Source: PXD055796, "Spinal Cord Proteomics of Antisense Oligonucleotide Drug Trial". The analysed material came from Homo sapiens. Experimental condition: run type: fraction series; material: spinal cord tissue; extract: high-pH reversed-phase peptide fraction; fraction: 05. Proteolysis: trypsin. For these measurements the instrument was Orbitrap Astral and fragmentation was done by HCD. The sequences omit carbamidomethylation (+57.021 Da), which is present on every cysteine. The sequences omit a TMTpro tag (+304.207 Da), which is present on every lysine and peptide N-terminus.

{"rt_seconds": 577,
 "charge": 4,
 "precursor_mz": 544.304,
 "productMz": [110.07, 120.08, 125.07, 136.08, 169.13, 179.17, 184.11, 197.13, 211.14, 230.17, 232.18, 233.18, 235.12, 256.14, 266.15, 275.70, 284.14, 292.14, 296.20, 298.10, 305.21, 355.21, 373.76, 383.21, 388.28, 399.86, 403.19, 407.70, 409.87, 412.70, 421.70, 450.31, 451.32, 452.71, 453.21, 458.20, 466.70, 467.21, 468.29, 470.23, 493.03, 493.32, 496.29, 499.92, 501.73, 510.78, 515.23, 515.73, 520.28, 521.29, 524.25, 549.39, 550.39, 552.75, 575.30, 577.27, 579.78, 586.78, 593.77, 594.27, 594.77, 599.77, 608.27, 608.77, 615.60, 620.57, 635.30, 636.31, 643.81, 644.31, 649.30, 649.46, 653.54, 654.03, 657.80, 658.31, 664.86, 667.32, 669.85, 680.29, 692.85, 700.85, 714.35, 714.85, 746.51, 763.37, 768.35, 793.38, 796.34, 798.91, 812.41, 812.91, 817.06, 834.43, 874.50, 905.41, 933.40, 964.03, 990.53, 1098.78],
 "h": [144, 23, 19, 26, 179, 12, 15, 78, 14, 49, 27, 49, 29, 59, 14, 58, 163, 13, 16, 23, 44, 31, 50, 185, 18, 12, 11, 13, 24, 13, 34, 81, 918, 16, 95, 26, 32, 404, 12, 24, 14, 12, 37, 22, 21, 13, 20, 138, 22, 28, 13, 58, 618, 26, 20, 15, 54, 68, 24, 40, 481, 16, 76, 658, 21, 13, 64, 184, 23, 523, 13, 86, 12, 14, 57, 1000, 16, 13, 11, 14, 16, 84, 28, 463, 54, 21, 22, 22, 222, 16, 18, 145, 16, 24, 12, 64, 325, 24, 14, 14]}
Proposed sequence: TDDCHPWVLPVVK (confident, 99%)
Calculated monoisotopic mass: 2173.1851 Da
Organism: Homo sapiens
Annotated peaks: 110.07 immonium H, 169.13 PV-CO internal, 197.13 PV internal, 211.14 LP internal, 235.12 HP internal, 256.14 PW-CO internal, 275.70 y2++, 284.14 PW internal, 296.20 PVV internal, 298.10 CH internal, 305.21 whole tag, 373.76 y4++, 383.21 PWV internal, 451.32 y1, 458.20 b5-H2O++, 467.21 b5++, 496.29 PWVL internal, 515.73 b6++, 521.29 b2, 550.39 y2, 608.77 b7++, 636.31 b3, 649.30 b8-H2O++, 649.46 y3, 658.31 b8++, 714.85 b9++, 746.51 y4, 763.37 b10++, 768.35 a4, 796.34 b4, 812.91 b11++, 905.41 a5, 933.40 b5